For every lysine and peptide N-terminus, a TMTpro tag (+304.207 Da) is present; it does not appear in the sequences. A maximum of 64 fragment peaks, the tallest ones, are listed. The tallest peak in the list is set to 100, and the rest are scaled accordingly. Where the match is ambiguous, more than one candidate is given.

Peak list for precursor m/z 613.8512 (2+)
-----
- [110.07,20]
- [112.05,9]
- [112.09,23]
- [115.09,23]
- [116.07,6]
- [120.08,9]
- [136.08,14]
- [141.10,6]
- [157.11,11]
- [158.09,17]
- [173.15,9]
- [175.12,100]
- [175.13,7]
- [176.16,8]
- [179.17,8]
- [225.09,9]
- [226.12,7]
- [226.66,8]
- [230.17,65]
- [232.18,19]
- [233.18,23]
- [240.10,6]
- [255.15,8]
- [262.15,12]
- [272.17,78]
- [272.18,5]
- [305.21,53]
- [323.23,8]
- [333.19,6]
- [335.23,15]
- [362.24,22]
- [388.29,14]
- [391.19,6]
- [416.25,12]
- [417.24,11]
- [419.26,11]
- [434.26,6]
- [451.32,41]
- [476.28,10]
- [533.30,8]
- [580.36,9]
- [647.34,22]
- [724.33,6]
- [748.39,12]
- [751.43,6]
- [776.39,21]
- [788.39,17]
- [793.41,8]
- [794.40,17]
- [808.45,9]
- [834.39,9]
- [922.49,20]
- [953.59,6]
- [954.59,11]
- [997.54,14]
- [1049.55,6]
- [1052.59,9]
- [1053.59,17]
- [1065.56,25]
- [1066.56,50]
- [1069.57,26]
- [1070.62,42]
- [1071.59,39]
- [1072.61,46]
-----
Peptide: GGGGNEK [90%]
Modifications: only the fixed ones | Monoisotopic mass: 1225.6912 Da | Share of listed intensity explained: 19% | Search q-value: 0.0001 | Stretches of unproven order: none
Peak identities: 451.32 -> y1 | 580.36 -> y2 | 751.43 -> y4 | 808.45 -> y5 | 362.24 -> b1 | 419.26 -> b2 | 476.28 -> b3 | 533.30 -> b4 | 647.34 -> b5 | 776.39 -> b6 | 748.39 -> a6 | 305.21 -> whole tag

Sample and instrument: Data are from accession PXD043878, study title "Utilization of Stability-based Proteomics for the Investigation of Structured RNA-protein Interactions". Sample: Homo sapiens. Sample details: strain: LNCaP; material: nuclear lysate. Digestion enzyme: trypsin. These are HCD spectra acquired on Orbitrap Exploris 480.